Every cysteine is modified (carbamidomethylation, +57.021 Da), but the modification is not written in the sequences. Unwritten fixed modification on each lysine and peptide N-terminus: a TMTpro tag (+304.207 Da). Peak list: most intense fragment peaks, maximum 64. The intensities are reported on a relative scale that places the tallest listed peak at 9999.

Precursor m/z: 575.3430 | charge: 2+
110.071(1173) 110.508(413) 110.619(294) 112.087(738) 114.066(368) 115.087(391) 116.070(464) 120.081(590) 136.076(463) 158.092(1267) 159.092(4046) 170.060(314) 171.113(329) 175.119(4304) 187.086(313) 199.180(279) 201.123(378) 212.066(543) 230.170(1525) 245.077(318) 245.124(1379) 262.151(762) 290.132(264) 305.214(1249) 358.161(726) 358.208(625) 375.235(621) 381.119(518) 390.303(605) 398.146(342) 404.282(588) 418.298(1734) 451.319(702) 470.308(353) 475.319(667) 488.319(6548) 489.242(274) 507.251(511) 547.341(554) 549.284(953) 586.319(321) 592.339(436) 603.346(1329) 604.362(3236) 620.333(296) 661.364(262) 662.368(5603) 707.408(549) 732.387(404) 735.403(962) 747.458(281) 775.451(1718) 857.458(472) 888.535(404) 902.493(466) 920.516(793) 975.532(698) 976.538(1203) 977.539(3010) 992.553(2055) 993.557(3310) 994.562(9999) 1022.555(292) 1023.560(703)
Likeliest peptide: LEDILSR 0.50; else IEDLISR 0.50
These differ only by I and L, which have the same mass.
Observed mass: 1148.671 Da
Ion assignments for the leading candidate:
175.119  y1 +R
262.151  y2 +S
375.235  y3 +L
488.319  y4 +I
603.346  y5 +D
732.387  y6 +E
418.298  b1 +L
547.341  b2 +E
662.368  b3 +D
775.451  b4 +I
888.535  b5 +L
158.092  y1-NH3
245.124  y2-NH3
358.208  y3-NH3
470.308  y4-H2O
586.319  y5-NH3
390.303  a1
747.458  a4
358.161  internal EDI
112.087  imm(R-NH3)
305.214  cleaved tag

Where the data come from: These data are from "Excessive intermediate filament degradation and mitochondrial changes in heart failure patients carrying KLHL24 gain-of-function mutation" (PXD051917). The sample derives from Homo sapiens. The digest was prepared with trypsin. Fragmentation: HCD; instrument: Orbitrap Exploris 480.